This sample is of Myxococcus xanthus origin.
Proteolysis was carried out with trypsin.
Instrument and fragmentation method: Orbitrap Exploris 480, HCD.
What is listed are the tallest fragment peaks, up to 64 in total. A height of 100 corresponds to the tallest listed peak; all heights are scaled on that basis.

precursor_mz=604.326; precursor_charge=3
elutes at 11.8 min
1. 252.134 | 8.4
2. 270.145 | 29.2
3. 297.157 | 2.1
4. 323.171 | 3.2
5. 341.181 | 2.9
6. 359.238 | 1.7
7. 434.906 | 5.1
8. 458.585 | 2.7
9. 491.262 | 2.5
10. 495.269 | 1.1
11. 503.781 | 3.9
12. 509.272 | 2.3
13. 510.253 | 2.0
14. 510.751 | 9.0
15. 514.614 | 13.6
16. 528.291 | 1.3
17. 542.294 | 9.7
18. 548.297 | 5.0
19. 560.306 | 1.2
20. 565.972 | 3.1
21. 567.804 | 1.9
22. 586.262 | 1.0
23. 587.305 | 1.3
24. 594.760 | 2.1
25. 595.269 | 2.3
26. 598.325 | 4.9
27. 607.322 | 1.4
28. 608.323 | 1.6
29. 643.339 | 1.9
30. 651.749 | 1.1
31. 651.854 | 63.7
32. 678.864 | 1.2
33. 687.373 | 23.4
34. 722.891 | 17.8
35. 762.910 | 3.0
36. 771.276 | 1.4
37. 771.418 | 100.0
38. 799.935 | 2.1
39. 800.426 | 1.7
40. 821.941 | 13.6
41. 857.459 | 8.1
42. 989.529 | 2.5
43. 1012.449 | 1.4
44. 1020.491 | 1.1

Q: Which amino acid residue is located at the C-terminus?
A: R = arginine.

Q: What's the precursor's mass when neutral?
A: The value is 1809.956 Da, the product of (m/z − 1.00728) and 3.

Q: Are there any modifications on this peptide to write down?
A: No, none to report.

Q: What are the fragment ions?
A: {"y5": 528.29, "y10++": 503.78, "y11++": 567.80, "y13++": 651.85, "y14++": 687.37, "y15++": 722.89, "y16++": 771.42, "y16+++": 514.61, "y17++": 821.94, "y17+++": 548.30, "y18++": 857.46, "b3": 270.15, "b6": 509.27, "y10-NH3": 989.53, "y10-NH3++": 495.27, "y13-NH3++": 643.34, "y14-NH3++": 678.86, "y16-NH3++": 762.91, "b3-H2O": 252.13, "b6-H2O": 491.26, "p-H2O+++": 598.33, "int PAQ": 297.16, "int PAGP": 323.17, "int ATPA": 341.18}

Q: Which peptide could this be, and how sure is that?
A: PATPAAPAQPAGPRPNAAR [very strong, 99%]